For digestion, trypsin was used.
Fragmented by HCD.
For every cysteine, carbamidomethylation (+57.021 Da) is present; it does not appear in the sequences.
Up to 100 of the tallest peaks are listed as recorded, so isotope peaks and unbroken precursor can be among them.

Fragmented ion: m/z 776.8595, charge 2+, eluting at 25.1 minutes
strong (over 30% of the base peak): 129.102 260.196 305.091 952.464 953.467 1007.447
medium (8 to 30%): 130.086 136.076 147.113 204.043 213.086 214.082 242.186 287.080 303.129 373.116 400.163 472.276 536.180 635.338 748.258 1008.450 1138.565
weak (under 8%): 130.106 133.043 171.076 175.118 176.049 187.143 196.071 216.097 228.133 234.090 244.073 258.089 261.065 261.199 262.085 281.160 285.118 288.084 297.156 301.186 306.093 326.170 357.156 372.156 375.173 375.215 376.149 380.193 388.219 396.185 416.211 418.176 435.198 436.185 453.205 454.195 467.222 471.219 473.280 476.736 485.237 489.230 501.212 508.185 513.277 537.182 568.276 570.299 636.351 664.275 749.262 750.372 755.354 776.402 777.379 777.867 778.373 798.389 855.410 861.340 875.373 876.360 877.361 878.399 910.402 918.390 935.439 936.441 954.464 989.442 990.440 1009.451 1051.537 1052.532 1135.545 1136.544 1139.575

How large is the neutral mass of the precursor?
Multiplying (m/z − 1.00728) by 2 gives a neutral mass of 1551.704 Da.

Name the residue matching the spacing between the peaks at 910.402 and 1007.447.
Gap: 97.045 | Match: proline (P) | Residue mass: 97.053

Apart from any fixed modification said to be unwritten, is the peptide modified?
Yes. The peptide carries the following: carbamylation on the N-terminus.

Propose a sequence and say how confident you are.
(carb)-CTLKPCDYPDIK
Confidence: 99%

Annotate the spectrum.
y1-H2O = 129.10; y1-NH3 = 130.09; y1-H2O M+1 = 130.11; C(cam) immonium = 133.04; Y immonium = 136.08; y1 = 147.11; a1 = 176.05; b1 = 204.04; y2-H2O = 242.19; y2 = 260.20; y2 M+1 = 261.20; b2-H2O = 287.08; b2-H2O M+1 = 288.08; b2 = 305.09; b2 M+1 = 306.09; PDI internal = 326.17; PCD internal = 373.12; DYP internal = 376.15; b3-H2O = 400.16; b3 = 418.18; y4 = 472.28; y4 M+1 = 473.28; KPCD internal = 501.21; PCDY internal = 536.18; PCDY internal M+1 = 537.18; y9²⁺ = 568.28; y5 = 635.34; PCDYPD internal = 748.26; PCDYPD internal M+1 = 749.26; y6 = 750.37; y7 = 910.40; y8-H2O = 989.44; y8-H2O M+1 = 990.44; y8 = 1007.45; y8 M+1 = 1008.45; y8 M+2 = 1009.45; y9 = 1135.55; y9 M+1 = 1136.54

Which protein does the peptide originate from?
Complement factor H (CFH, P08603), residues 320 to 331.

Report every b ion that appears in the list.
b1, b2 and b3.

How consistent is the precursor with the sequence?
Error -1.1 ppm vs. calculated m/z 776.8604.

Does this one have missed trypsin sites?
It has none.